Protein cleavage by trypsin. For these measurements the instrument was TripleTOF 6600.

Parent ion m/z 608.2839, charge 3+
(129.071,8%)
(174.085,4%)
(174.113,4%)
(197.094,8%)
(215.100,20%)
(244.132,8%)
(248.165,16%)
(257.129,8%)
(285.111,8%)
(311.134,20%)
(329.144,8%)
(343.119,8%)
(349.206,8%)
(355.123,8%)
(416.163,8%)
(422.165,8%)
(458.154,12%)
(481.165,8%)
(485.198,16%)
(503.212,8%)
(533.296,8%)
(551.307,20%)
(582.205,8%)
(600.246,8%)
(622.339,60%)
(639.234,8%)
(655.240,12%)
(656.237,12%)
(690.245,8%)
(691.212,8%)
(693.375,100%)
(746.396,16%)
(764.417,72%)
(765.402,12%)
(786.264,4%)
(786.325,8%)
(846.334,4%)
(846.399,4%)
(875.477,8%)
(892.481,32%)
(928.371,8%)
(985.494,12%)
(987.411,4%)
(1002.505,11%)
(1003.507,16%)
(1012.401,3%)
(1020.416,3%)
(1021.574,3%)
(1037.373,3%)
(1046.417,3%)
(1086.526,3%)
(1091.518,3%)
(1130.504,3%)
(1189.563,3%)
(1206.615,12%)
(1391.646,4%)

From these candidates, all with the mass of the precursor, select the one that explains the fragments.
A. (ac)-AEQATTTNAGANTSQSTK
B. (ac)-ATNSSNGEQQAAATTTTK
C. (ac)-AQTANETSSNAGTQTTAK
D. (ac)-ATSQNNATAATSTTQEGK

B, namely (ac)-ATNSSNGEQQAAATTTTK.

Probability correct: 99%
Peak identities: 248.17: y2; 349.21: y3; 551.31: y5; 622.34: y6; 693.38: y7; 764.42: y8; 892.48: y9; 1206.62: y12; 215.10: b2; 329.14: b3; 503.21: b5; 533.30: y5-H2O; 746.40: y8-H2O; 1002.51: y10-H2O; 1003.51: y10-NH3; 1189.56: y12-NH3; 846.40: y17-H2O²⁺; 197.09: b2-H2O; 311.13: b3-H2O; 485.20: b5-H2O